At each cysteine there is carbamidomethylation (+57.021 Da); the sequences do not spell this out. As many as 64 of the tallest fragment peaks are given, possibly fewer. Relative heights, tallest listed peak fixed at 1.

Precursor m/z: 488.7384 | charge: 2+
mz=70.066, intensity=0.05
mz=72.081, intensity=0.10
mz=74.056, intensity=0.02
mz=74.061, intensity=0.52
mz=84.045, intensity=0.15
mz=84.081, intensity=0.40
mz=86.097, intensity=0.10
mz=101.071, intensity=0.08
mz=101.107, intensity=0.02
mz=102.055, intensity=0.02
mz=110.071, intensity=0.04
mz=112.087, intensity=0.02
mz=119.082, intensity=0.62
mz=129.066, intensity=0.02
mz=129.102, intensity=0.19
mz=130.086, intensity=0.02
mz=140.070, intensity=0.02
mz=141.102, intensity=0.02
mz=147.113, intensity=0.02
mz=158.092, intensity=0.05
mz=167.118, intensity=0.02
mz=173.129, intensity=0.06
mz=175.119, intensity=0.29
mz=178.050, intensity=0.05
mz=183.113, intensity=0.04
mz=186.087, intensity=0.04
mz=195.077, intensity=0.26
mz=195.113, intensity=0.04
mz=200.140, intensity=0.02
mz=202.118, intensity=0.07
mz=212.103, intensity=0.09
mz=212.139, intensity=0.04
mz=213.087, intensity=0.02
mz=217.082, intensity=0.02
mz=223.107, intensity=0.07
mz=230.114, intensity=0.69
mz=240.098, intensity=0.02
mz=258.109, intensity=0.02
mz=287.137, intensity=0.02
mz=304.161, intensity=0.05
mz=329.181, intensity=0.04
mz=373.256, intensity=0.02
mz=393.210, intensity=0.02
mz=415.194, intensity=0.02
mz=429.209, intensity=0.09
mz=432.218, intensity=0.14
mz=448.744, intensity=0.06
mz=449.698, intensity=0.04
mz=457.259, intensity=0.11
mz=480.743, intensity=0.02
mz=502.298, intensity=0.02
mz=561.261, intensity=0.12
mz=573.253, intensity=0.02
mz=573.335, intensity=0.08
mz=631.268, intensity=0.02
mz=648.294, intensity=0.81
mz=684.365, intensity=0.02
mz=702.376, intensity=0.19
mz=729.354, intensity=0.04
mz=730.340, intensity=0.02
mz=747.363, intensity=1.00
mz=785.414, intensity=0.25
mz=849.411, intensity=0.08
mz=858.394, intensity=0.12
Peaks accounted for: 175.119 = y1; 304.161 = y2; 432.218 = y3; 561.261 = y4; 648.294 = y5; 747.363 = y6; 230.114 = b2; 329.181 = b3; 158.092 = y1-NH3; 287.137 = y2-NH3; 415.194 = y3-NH3; 631.268 = y5-NH3; 729.354 = y6-H2O; 730.340 = y6-NH3; 858.394 = y7-NH3; 429.209 = y7-H2O++; 212.103 = b2-H2O; 213.087 = b2-NH3; 74.061 = a1; 202.118 = a2; 217.082 = int SE; 240.098 = int EQ-H2O; 258.109 = int EQ; 72.081 = imm V; 84.045 = imm E-H2O; 101.071 = imm Q; 102.055 = imm E; 112.087 = imm R-NH3
Assignment: TQVSEQER 0.99
Mods: none
Molecular formula: C38H65N13O17
Bond coverage: 6 of 7
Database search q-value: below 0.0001
Order taken from the database: T1-Q2

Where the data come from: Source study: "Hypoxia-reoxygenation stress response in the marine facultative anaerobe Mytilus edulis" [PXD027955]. The specimen is from Mytilus edulis. Sample conditions: material: digestive gland mitochondria; extract: phosphoprotein enrichment; treatment: hypoxia-reoxygenation (10 min anoxia, 15 min reoxygenation). Enzymatic digestion was performed using trypsin. Source instrument: Q Exactive.